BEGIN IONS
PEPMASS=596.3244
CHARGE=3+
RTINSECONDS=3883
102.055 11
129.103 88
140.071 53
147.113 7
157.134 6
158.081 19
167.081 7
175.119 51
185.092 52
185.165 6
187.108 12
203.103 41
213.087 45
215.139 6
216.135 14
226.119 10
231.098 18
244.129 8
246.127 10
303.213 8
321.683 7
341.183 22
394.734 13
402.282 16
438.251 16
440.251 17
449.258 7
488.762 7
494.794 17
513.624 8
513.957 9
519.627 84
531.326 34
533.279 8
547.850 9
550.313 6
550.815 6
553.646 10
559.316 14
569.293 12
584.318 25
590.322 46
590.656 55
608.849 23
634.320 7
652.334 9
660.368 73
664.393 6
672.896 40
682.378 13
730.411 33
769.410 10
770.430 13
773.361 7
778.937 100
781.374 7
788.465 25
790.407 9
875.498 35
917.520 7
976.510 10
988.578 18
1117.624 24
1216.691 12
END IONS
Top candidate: ETPDKVELSKEEVKR, probability 99%
Mods: none; Elemental formula: C76H131N21O28; Mass error: +2.3 ppm; Intensity explained: 70%; Bonds covered: 13 of 14; Source protein: Periodic tryptophan protein 1 homolog (PWP1, Q13610); Protein's organism: Homo sapiens; Order not fixed by the main ion series: E1-T2
Assignments:
102.055 → a1
175.119 → y1
203.103 → a2
213.087 → b2-H2O
216.135 → internal SK
231.098 → b2
244.129 → internal DK
303.213 → y2
321.683 → y5-H2O(2+)
341.183 → internal PDK
394.734 → y6(2+)
402.282 → y3
438.251 → y7(2+)
440.251 → internal PDKV
494.794 → y8(2+)
519.627 → y13(3+)
531.326 → y4
550.313 → y9-H2O(2+)
550.815 → y9-H2O(2+) 13C
559.316 → y9(2+)
569.293 → internal PDKVE
590.322 → prec-H2O(3+)
590.656 → prec-H2O(3+) 13C
608.849 → y10(2+)
652.334 → b6-H2O
660.368 → y5
672.896 → y11(2+)
682.378 → internal PDKVEL
730.411 → y12(2+)
770.430 → y13-NH3(2+)
778.937 → y13(2+)
781.374 → b7-H2O
788.465 → y6
875.498 → y7
988.578 → y8
1117.624 → y9
1216.691 → y10

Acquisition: Organism of origin: Homo sapiens. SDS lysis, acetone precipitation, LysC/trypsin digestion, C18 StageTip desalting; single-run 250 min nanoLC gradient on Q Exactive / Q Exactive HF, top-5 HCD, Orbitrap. Sample details: material: cell line; strain: PEO1. Digestion of the proteins employed trypsin. Precursor fragmentation: HCD.